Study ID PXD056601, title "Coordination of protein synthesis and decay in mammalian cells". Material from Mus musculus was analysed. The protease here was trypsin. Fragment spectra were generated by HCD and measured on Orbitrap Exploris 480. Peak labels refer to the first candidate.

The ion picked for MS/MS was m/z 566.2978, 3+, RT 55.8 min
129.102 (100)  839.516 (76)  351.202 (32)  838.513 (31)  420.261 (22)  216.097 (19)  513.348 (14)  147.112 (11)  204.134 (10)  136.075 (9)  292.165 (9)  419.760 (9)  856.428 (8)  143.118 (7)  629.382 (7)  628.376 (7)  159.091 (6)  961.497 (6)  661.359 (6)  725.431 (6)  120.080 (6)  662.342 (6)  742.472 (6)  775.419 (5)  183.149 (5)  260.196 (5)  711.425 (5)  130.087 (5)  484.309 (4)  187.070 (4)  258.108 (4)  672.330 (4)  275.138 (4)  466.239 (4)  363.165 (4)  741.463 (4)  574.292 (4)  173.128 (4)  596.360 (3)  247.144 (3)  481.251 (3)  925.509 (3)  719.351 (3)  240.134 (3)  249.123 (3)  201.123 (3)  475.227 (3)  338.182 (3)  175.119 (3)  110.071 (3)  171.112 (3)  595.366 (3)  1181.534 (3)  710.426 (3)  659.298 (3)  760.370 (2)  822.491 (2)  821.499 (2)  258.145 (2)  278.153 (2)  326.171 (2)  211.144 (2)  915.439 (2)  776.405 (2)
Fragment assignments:
| m/z | ion |
|---|---|
| 147.112 | y1 +K |
| 260.196 | y2 +L |
| 628.376 | y5 +RPD |
| 725.431 | y6 +P |
| 925.509 | y8 +AE |
| 659.298 | b6 |
| 719.351 | b13 2+ |
| 129.102 | y1-H2O |
| 130.087 | y1-NH3 |
| 240.134 | b2-NH3 |
| 120.080 | b2-H2O 2+ |
Call: KQSEADLAEPRPDLK
Probability correct: 0.90
Matched intensity: 28%
Cleavages seen: 6 of 14
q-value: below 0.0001
Observed mass: 1695.872 Da